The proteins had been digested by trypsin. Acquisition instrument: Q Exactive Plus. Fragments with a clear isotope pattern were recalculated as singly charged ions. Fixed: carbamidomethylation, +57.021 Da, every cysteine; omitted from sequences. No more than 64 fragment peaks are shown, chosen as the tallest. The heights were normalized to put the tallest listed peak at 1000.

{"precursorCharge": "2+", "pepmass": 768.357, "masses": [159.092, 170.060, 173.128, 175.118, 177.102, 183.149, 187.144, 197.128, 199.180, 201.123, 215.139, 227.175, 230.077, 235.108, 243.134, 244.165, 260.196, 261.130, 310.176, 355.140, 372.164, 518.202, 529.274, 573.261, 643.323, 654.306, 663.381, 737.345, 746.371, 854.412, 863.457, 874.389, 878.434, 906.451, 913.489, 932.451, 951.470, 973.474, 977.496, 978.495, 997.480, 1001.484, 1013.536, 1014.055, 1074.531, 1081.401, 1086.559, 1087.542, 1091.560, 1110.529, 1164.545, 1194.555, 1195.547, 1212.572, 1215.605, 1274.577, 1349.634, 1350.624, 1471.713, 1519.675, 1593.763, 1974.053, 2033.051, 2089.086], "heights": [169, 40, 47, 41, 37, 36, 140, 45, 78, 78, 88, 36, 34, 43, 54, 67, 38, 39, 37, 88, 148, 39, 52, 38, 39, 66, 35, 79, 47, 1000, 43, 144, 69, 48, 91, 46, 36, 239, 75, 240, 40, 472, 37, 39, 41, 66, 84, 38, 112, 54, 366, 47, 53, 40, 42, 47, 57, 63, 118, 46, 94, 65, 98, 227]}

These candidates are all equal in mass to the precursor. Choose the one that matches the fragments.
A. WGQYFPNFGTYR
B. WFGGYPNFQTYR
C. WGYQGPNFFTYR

WGQYFPNFGTYR, labeled A. The matched b and y ions number 7 for A, 3 for B and 3 for C.

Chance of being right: 99%
Identified fragments: 159.092 imm(W), 175.118 y1+, 355.140 b3-NH3+, 372.164 b3+, 518.202 b4-NH3+, 643.323 y5+, 854.412 y7+, 1001.484 y8+, 1164.545 y9+, 1274.577 y10-H2O+, 1349.634 y11+